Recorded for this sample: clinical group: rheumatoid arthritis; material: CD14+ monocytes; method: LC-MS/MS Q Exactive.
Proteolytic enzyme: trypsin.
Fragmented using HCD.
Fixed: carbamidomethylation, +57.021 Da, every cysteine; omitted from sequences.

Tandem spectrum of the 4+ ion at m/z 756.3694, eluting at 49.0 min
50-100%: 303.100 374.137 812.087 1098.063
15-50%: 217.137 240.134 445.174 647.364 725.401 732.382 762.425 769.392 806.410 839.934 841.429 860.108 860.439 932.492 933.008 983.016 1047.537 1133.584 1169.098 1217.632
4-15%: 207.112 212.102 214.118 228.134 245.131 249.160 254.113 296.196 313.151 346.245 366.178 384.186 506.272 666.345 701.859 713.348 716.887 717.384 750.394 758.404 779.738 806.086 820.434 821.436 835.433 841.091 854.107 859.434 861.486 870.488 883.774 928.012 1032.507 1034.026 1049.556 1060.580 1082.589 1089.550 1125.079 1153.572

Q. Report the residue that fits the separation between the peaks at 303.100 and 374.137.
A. Spacing 71.037 -> alanine (A), residue mass 71.037.

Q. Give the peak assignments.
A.
647.364  y5
859.434  y7 +PD
666.345  y11(2+)
701.859  y12(2+) +A
758.404  y13(2+) +I
839.934  y14(2+) +Y
932.492  y16(2+) +GK
983.016  y17(2+) +T
1047.537  y18(2+) +E
1098.063  y19(2+) +T
732.382  y19(3+)
1133.584  y20(2+) +A
1169.098  y21(2+) +A
779.738  y21(3+)
1217.632  y22(2+) +P
812.087  y22(3+)
841.091  y23(3+) +S
860.108  y24(3+) +G
883.774  y25(3+) +A
303.100  b2 +[+42.0106]-ME
374.137  b3 +A
445.174  b4 +A
841.429  y7-H2O
1089.550  y19-NH3(2+)
1125.079  y20-NH3(2+)
240.134  internal PAA
313.151  internal AGSP
860.439  y24(3+) isotope

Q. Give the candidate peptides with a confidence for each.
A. [+42.0106]-MEAAGSPAATETGKYIASTQRPDGTWRK
P(correct): 0.99
Next best: none found

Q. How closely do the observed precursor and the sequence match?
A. The calculated m/z equals 756.3726; accordingly, the error equals -4.3 ppm.